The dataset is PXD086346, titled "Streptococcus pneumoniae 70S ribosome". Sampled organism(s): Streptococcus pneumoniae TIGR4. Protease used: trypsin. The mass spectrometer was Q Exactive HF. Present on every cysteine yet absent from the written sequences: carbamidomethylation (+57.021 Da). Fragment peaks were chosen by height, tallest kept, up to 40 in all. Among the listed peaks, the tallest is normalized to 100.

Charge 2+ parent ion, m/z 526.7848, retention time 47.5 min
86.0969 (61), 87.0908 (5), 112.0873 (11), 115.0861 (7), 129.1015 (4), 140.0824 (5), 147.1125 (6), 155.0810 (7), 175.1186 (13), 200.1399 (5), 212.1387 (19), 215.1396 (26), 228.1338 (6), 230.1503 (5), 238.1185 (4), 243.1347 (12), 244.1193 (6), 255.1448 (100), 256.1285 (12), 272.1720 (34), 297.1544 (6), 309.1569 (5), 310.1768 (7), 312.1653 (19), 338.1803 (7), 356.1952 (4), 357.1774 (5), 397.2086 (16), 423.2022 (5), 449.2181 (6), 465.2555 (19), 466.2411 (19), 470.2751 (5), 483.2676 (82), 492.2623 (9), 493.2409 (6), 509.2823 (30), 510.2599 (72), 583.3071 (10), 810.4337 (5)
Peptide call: IENLSVSYK (prob. 99%)
PTMs: none | Molecular formula: C47H77N11O16 | Calculated monoisotopic mass: 1051.5550 Da | Precursor error: +0.1 ppm | Share of listed intensity explained: 22% | Bond coverage: 6 of 8 | Species: Streptococcus pneumoniae | Measured neutral mass: 1051.555 Da | Order taken from the database: I1-E2, S5-V6
Peak identities:
  86.10 imm(L/I)
  129.10 y(1)-H2O
  147.11 y(1)
  215.14 a(2)
  243.13 b(2)
  310.18 y(2)
  357.18 b(3)
  397.21 y(3)
  583.31 y(5)
  810.43 y(7)